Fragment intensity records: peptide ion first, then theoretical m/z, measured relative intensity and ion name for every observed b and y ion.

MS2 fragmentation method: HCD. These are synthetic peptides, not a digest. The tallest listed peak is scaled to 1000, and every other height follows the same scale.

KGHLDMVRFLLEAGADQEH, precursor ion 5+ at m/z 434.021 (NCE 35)
156.077|1000 y(1),
186.124|18 b(2),
264.606|19 y(4)^2+,
285.119|63 y(2),
323.183|50 b(3),
362.196|29 b(9)^3+,
399.890|40 b(10)^3+,
413.178|39 y(3),
436.267|30 b(4),
437.585|20 b(11)^3+,
469.255|49 b(8)^2+,
480.599|17 b(12)^3+,
528.205|171 y(4),
542.790|91 b(9)^2+,
551.294|35 b(5),
599.242|22 y(5),
599.332|379 b(10)^2+,
655.874|279 b(11)^2+,
656.263|34 y(6),
720.395|271 b(12)^2+,
784.424|22 b(14)^2+

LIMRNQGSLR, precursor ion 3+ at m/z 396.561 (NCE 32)
175.119|192 y(1),
227.175|32 b(2),
288.203|22 y(2),
358.216|8 b(3),
375.235|21 y(3),
407.224|33 b(7)^2+,
415.733|55 y(7)^2+,
432.257|67 y(4),
481.253|1000 y(8)^2+,
537.795|500 y(9)^2+,
560.315|28 y(5),
628.360|9 b(5),
674.358|94 y(6),
813.440|48 b(7),
900.472|7 b(8)

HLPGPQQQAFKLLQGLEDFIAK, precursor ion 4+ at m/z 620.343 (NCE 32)
147.113|211 y(1),
218.150|182 y(2),
251.150|635 b(2),
251.642|77 b(5)^2+,
315.672|415 b(6)^2+,
379.701|153 b(7)^2+,
405.224|1000 b(4),
443.730|74 b(8)^2+,
478.302|83 y(4),
479.249|68 b(9)^2+,
502.277|116 b(5),
593.329|148 y(5),
630.336|286 b(6),
673.372|152 b(12)^2+,
722.372|359 y(6),
758.394|109 b(7),
761.437|129 y(13)^2+,
796.956|355 y(14)^2+,
822.454|82 b(15)^2+,
835.456|91 y(7),
860.985|164 y(15)^2+,
925.015|105 y(16)^2+,
1020.536|139 y(9),
1133.620|135 y(10),
1246.704|90 y(11)

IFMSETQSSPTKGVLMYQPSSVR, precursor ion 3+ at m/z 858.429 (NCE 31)
175.119|174 y(1),
261.160|983 b(2),
273.156|29 y(5)^2+,
274.187|37 y(2),
337.185|25 y(6)^2+,
361.219|27 y(3),
392.200|58 b(3),
448.251|37 y(4),
479.232|34 b(4),
545.304|1000 y(5),
673.363|338 y(6),
682.871|53 y(12)^2+,
697.835|37 b(13)^2+,
733.395|49 y(13)^2+,
781.922|182 y(14)^2+,
825.438|81 y(15)^2+,
836.426|427 y(7),
868.954|123 y(16)^2+,
932.983|70 y(17)^2+,
967.467|342 y(8),
983.507|248 y(18)^2+,
1048.028|125 y(19)^2+,
1080.551|345 y(9),
1091.544|357 y(20)^2+,
1157.064|480 y(21)^2+,
1179.619|76 y(10),
1230.599|147 y(22)^2+,
1236.641|238 y(11),
1364.735|38 y(12),
1394.662|41 b(13),
1465.783|29 y(13),
1493.730|36 b(14),
1562.836|137 y(14),
1649.868|42 y(15),
1736.900|25 y(16)